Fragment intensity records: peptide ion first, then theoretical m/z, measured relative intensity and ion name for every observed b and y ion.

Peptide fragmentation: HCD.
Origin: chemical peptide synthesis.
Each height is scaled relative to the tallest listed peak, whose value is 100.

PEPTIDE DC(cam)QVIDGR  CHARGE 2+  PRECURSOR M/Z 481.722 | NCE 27
175.119 5 y1
230.629 3 y4^2+
232.140 56 y2
276.065 61 b2
344.193 3 y6^2+
347.167 41 y3
404.123 48 b3
424.208 12 y7^2+
460.251 100 y4
503.192 22 b4
559.320 91 y5
616.276 2 b5
687.378 90 y6
847.409 2 y7

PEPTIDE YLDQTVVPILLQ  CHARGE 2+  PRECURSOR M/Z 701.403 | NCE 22
147.076 15 y1
260.160 19 y2
277.155 5 b2
373.245 6 y3
392.182 4 b3
520.240 10 b4
583.381 69 y5
621.288 5 b5
682.450 52 y6
720.356 49 b6
819.425 74 b7
1029.562 53 b9
1142.646 100 b10
1255.730 21 b11

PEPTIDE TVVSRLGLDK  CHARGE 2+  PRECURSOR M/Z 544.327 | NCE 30
147.113 35 y1
201.123 65 b2
262.140 20 y2
300.192 5 b3
357.219 1 b7^2+
375.224 3 y3
394.735 3 y7^2+
432.245 6 y4
444.269 46 y8^2+
493.803 18 y9^2+
543.325 7 b5
545.329 6 y5
656.409 4 b6
701.430 4 y6
713.430 4 b7
788.462 34 y7
826.515 14 b8
887.531 100 y8
941.541 26 b9
986.599 3 y9

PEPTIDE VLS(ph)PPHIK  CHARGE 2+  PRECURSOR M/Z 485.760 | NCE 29
147.113 42 y1
213.160 27 b2
260.197 18 y2
379.683 4 y6^2+
380.158 15 b3
397.256 12 y3
436.225 19 y7^2+
494.309 18 y4
591.361 100 y5
711.323 5 b6
758.360 51 y6
871.444 12 y7

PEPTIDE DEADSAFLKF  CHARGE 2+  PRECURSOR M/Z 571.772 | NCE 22
166.086 24 y1
245.077 100 b2
294.181 38 y2
316.114 20 b3
407.265 10 y3
431.141 9 b4
449.737 2 y8^2+
489.232 6 b9^2+
514.258 1 y9^2+
518.173 3 b5
554.334 8 y4
589.210 5 b6
625.371 6 y5
712.403 10 y6
736.278 7 b7
827.430 18 y7
849.362 12 b8
898.467 41 y8
977.457 4 b9

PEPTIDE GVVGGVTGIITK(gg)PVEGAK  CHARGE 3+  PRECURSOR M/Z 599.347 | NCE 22
147.113 1 y1
157.097 18 b2
256.166 11 b3
275.171 1 y3
313.187 5 b4
370.208 1 b5
421.740 2 y7^2+
469.277 1 b6
472.264 4 y8^2+
528.806 5 y9^2+
585.348 2 y10^2+
600.335 14 y6
613.859 4 y11^2+
664.383 14 y12^2+
713.917 5 y13^2+
740.430 2 b9
742.428 23 y14^2+
770.938 100 y15^2+
820.473 85 y16^2+
842.473 6 y7
943.521 8 y8
1056.605 9 y9
1169.689 1 y10
1226.710 2 y11
1327.758 1 y12

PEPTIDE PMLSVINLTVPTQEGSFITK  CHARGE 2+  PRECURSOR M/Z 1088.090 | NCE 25
229.101 5 b2
248.160 5 y2
342.185 8 b3
361.245 2 y3
429.217 5 b4
528.285 13 b5
641.369 15 b6
652.366 4 y6
755.412 9 b7
781.409 4 y7
868.496 16 b8
969.544 9 b9
1068.612 15 b10
1107.568 100 y10
1206.636 21 y11
1307.684 35 y12
1420.768 12 y13
1534.811 24 y14
1647.895 17 y15
1746.964 2 y16
1833.996 3 y17

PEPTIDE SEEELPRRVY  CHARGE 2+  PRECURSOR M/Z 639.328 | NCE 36
182.081 29 y1
217.082 100 b2
345.706 19 y5^2+
346.124 41 b3
402.248 59 y6^2+
437.251 21 y3
466.769 36 y7^2+
475.167 33 b4
499.257 26 b8^2+
531.291 62 y8^2+
548.791 40 b9^2+
690.405 17 y5

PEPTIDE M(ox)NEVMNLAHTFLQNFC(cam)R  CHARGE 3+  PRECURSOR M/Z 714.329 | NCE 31
175.119 29 y1
262.086 68 b2
335.150 6 y2
391.128 64 b3
482.218 5 y3
490.197 19 b4
596.261 25 y4
611.793 45 y9^2+
647.311 21 y10^2+
703.854 16 y11^2+
709.334 6 b12^2+
724.320 35 y5
760.875 31 y12^2+
826.395 100 y13^2+
837.404 38 y6
875.929 74 y14^2+
940.451 52 y15^2+
984.472 47 y7
997.472 19 y16^2+
1085.520 61 y8
1222.579 35 y9
1293.616 21 y10